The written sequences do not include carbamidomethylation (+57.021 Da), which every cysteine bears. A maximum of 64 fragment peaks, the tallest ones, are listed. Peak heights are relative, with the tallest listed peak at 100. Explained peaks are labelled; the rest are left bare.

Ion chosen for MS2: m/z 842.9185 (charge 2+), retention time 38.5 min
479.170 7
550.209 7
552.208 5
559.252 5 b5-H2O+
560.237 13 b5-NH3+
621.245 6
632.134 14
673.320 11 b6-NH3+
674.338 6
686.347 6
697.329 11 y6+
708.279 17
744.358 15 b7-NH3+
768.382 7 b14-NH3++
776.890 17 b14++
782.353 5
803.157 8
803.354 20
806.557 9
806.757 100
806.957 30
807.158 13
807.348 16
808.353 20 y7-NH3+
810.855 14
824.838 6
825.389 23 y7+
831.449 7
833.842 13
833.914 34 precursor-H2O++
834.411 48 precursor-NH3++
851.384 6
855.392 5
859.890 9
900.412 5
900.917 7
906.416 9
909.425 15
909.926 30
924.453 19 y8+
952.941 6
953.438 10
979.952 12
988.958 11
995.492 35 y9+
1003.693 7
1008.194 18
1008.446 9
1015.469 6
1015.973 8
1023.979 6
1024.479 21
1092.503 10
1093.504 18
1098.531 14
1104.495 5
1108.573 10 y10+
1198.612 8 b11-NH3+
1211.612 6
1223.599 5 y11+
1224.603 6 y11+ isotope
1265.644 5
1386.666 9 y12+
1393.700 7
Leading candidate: QGIYDIAVQNIEHAN
Match confidence: secure
Other possibilities: none found
Elemental formula: C73H113N21O25 | Backbone bonds with an ion: 8 of 14 | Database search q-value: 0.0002 | Source protein: Probable glycine dehydrogenase (decarboxylating) subunit 1 (gcvPA, P64217) | Species: Staphylococcus aureus | Order not fixed by the main ion series: Q1-I3, N10-A14

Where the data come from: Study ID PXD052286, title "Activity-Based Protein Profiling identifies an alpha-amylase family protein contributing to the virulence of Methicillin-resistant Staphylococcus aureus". Sample species: Staphylococcus aureus. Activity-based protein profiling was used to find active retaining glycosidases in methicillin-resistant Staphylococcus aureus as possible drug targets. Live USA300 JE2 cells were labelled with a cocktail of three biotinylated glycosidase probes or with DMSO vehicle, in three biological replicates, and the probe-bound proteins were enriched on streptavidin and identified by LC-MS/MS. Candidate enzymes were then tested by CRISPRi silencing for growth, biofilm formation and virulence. Recorded for this sample: strain: USA300 JE2; material: cells; medium: tryptic soy agar with 100 mM MgCl2; time: 24 h growth; extract: streptavidin enrichment of probe-labelled proteins. The digestion used trypsin. How were the spectra acquired? On LTQ Orbitrap, using CID.